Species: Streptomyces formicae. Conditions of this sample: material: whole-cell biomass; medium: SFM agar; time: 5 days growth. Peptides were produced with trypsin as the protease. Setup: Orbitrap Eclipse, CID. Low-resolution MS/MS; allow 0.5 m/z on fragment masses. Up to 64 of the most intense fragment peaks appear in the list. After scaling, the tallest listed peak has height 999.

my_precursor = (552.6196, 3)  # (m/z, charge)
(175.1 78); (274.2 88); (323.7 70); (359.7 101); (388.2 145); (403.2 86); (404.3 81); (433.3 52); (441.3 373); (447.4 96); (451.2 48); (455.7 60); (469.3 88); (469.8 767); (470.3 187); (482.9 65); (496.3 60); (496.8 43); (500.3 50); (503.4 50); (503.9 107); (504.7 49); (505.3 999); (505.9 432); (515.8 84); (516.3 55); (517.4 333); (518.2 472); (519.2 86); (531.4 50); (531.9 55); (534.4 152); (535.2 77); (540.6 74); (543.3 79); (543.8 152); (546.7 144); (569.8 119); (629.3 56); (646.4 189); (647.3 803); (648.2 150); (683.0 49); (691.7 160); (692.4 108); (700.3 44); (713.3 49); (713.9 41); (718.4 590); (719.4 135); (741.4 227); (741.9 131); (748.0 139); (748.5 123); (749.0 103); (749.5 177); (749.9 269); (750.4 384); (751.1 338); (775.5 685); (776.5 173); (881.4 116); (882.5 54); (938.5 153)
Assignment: (+304.21)-VLEEYAEDEVR [0.99]
PTMs: a TMTpro tag on the N-terminus | Formula: C66[13C]7H115N15[15N]2O26 | Calculated monoisotopic mass: 1654.8375 Da | Precursor mass error: -0.3 ppm | Matched intensity: 67% | Bond coverage: 9 of 10 | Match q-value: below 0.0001 | Protein match: Putative ATP-binding protein (KY5_2823c, A0A291Q7Z2) | Position in protein: 461-471 | Measured neutral mass: 1654.837 Da | Order taken from the database: V1-L2
Assignments:
y1 175.1
y2 274.2
y6²⁺ 359.7
y3 403.2
y7²⁺ 441.3
b5²⁺ 469.8
b6-H2O²⁺ 496.3
y4-H2O 500.3
b6²⁺ 505.3
y8²⁺ 505.9
b2 517.4
y4 518.2
y4+i 519.2
p-H2O³⁺ 546.7
b7²⁺ 569.8
y5-H2O 629.3
b3 646.4
y5 647.3
y5+i 648.2
b9-H2O²⁺ 683.0
b9²⁺ 691.7
y6-H2O 700.3
y6 718.4
y6+i 719.4
b10²⁺ 741.4
b4 775.5
b4+i 776.5
y7 881.4
y7+i 882.5
b5 938.5